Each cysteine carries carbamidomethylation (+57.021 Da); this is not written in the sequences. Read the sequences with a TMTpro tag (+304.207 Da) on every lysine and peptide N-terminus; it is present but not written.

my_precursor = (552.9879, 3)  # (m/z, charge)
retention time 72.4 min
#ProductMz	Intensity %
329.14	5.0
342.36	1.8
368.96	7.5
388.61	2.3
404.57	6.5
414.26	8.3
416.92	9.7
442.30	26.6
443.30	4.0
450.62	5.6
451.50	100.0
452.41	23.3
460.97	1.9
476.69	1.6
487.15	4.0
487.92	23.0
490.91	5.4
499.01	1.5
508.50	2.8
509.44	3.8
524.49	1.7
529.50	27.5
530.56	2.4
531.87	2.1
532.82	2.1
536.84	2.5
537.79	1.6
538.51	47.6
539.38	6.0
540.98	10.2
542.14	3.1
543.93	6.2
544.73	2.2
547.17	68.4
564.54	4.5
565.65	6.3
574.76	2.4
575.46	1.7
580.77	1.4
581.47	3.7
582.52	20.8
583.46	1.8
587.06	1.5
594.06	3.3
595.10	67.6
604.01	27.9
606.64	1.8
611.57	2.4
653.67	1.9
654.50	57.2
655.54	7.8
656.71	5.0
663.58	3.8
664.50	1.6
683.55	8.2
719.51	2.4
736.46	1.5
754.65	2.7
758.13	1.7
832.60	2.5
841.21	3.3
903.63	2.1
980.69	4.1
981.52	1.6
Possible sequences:
  GDEILAATMK 0.99
Modified residues: only the fixed ones
Formula: C60[13C]14H127N13[15N]4O22S
Monoisotopic mass: 1655.9413 Da
Explained intensity: 60%
Bond coverage: 6 of 9
From protein: RING-type E3 ubiquitin-protein ligase PPIL2 (PPIL2, Q13356)
Precursor neutral mass: 1655.942 Da
Residues the ladder does not order: G1-I4
Peak identities: y1 (451.50), y2 (582.52), y3 (683.55), y4 (754.65), b4 (719.51), b5 (832.60), b5^2 (416.92), b6 (903.63), b7^2 (487.92), b8^2 (538.51), b9^2 (604.01), b8-H2O^2 (529.50), b9-H2O^2 (595.10), prec-H2O^3 (547.17), y2 M+1 (583.46)

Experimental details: The sample is from Homo sapiens. Sample conditions: strain: Ramos; material: cells. Proteolytic enzyme: trypsin. Frag. method: CID. Fragments were measured at unit resolution, so match them within 0.5 m/z.